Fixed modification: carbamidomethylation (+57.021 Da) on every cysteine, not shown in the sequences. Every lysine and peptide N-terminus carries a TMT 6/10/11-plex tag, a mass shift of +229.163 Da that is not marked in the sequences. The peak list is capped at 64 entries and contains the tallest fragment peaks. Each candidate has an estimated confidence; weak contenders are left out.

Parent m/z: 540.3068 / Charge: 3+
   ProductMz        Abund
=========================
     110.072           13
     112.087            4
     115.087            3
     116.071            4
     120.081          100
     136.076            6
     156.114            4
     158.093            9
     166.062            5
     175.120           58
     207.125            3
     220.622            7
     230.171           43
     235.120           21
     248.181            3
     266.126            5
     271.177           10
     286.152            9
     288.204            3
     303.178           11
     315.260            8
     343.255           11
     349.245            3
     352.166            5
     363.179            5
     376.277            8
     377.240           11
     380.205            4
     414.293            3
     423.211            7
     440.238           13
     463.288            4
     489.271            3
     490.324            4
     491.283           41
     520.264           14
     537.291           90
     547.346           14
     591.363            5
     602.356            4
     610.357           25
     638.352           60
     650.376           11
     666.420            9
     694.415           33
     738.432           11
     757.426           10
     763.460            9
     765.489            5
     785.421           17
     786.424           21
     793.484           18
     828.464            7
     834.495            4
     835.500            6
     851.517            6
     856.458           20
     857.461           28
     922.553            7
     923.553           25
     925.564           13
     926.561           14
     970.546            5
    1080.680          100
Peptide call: FNFFALLPHQR
Conf.: 99%
Next best: none in contention
Elemental formula: C76[13C]4H116N19[15N]O16
Calculated monoisotopic mass: 1617.8983 Da
Matched intensity: 61%
Protein: Protein arginine methyltransferase NDUFAF7, mitochondrial (NDUFAF7, Q7L592)
Organism: Homo sapiens
Observed mass: 1617.899 Da
Ion assignments: {"110.072": "Imm-H", "112.087": "Imm-R-NH3", "120.081": "Imm-F", "158.093": "y1-NH3", "175.120": "y1", "207.125": "int. PH-CO", "220.622": "y3++", "230.171": "tag ion", "235.120": "int. PH", "266.126": "int. HQ", "286.152": "y2-NH3", "303.178": "y2", "349.245": "a1", "363.179": "int. PHQ", "377.240": "b1", "423.211": "y3-NH3", "440.238": "y3", "463.288": "a2", "491.283": "b2", "520.264": "y4-NH3", "537.291": "y4", "610.357": "a3", "638.352": "b3", "650.376": "y5", "757.426": "a4", "763.460": "y6", "785.421": "b4", "828.464": "a5", "834.495": "y7", "856.458": "b5"}

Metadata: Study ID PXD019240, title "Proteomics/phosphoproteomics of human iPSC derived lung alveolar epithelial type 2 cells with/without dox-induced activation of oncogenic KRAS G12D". The sample was obtained from Homo sapiens. Sample details: strain: iPSC line with NKX2-1 GFP and SFTPC tdTomato reporters; material: iPSC-derived alveolar epithelial type 2 cells; genotype: doxycycline-inducible KRAS G12D in AAVS1; extract: whole proteome; tmt mix: doxycycline vs vehicle. The protease used was trypsin. Analysis was carried out on Q Exactive HF-X. Fragments with a clear isotope pattern were recalculated as singly charged ions.